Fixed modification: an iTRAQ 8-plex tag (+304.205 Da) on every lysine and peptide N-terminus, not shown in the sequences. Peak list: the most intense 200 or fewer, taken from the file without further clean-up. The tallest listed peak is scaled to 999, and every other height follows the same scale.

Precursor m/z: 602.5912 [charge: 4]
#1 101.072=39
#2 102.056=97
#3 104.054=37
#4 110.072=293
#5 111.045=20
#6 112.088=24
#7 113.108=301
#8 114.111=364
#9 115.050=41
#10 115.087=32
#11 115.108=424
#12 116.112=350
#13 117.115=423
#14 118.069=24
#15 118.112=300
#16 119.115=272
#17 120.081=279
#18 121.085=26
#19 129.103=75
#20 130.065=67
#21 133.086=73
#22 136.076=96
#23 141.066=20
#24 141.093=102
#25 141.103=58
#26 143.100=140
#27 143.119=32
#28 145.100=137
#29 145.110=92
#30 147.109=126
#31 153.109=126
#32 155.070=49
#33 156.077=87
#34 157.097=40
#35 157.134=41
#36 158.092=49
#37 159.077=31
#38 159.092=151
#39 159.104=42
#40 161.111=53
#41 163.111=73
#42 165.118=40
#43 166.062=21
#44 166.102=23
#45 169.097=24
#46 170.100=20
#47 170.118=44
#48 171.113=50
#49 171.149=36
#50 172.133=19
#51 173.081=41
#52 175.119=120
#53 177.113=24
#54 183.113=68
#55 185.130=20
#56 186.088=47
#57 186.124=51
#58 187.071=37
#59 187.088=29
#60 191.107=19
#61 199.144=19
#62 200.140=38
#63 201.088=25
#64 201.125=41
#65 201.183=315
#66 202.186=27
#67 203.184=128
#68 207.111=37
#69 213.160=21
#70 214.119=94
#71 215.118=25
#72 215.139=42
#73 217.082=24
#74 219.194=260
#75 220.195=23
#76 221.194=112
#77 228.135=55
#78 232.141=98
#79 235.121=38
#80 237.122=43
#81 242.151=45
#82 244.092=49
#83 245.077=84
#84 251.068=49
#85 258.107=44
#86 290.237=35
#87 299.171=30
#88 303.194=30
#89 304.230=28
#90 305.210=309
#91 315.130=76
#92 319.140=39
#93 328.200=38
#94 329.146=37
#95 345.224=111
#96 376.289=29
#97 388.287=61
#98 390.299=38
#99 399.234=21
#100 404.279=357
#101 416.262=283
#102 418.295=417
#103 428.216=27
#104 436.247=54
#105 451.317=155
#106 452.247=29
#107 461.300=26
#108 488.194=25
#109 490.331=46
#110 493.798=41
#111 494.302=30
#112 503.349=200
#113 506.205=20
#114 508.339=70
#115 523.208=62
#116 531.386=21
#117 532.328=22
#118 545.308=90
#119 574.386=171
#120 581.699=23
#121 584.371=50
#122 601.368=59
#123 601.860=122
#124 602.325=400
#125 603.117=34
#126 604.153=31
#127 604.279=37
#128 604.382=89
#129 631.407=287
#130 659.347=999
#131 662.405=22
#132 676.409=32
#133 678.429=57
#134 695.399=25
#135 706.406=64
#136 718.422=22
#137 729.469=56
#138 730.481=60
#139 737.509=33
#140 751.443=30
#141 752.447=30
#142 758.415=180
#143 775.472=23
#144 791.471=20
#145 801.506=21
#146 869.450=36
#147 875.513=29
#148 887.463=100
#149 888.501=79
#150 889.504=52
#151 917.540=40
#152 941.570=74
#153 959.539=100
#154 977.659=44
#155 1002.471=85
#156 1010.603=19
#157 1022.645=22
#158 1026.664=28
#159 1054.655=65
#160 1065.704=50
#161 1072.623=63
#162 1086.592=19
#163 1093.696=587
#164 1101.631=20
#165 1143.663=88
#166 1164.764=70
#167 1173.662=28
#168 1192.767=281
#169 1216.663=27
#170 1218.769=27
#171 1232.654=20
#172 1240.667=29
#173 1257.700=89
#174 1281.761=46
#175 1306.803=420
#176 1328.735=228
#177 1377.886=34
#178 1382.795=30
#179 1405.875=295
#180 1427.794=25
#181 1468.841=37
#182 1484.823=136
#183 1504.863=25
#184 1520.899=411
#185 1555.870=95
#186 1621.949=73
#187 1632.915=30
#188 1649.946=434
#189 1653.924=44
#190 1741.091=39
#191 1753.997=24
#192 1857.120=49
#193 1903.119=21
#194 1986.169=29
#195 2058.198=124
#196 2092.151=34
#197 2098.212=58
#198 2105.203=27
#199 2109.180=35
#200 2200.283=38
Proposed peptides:
1. LWGKVNVDEVGGEALGR (0.99)
PTMs: only the fixed ones
Molecular formula: C93[13C]14H175N29[15N]2O31
Calculated monoisotopic mass: 2406.3481 Da
Matched intensity: 51%
Protein: Hemoglobin subunit beta (HBB, P68871)
Position in protein: 15-31
Peptide ends: one end was not made by the enzyme
Residues whose order the peaks leave open: G3-K4
Fragment matches: 659.347 -> y7 | 1093.696 -> b4 | 1649.946 -> b9 | 115.108 -> reporter ion | 117.115 -> reporter ion | 1306.803 -> b6 | 418.295 -> b1 | 1520.899 -> b8 | 114.111 -> reporter ion | 116.112 -> reporter ion | 305.210 -> tag ion | 113.108 -> reporter ion | 118.112 -> reporter ion | 1405.875 -> b7 | 416.262 -> y4 | 1192.767 -> b5 | 119.115 -> reporter ion | 758.415 -> y8 | 159.092 -> immonium W | 175.119 -> y1 | 345.224 -> y3 | 887.463 -> y9 | 232.141 -> y2 | 102.056 -> immonium E | 214.119 -> int VN | 545.308 -> y5 | 604.382 -> b2 | 245.077 -> int DE | 315.130 -> int GGEA | 129.103 -> int VG-CO | 1621.949 -> a9 | 1164.764 -> a5 | 186.124 -> int VN-CO | 171.113 -> int LG | 1065.704 -> a4 | 158.092 -> y1-NH3 | 244.092 -> int GGE | 490.331 -> int GK | 242.151 -> int ALG | 258.107 -> int GEA | 157.134 -> int AL-CO | 115.050 -> int GG | 157.097 -> int VG | 390.299 -> a1 | 328.200 -> y3-NH3 | 329.146 -> int NVD | 187.071 -> int GE | 869.450 -> y9-H2O | 1377.886 -> a7 | 143.119 -> int LG-CO | 676.409 -> int WGK | 159.077 -> int GE-CO | 1632.915 -> b9-NH3 | 752.447 -> b8-NH3(2+) | 428.216 -> int VNVD | 201.088 -> int EA | 217.082 -> int DE-CO | 112.088 -> immonium R-NH3 | 775.472 -> int WGKV | 399.234 -> y4-NH3 | 185.130 -> int AL

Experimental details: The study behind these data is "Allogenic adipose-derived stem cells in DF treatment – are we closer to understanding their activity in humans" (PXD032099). Sampled organism(s): Homo sapiens. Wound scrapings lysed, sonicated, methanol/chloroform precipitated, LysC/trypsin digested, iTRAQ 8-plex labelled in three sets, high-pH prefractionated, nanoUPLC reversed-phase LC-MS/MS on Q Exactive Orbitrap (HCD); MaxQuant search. Cleaved with trypsin. Instrument used: Q Exactive. The peak lists were processed by MaxQuant, which moves fragments of known charge to their 1+ m/z.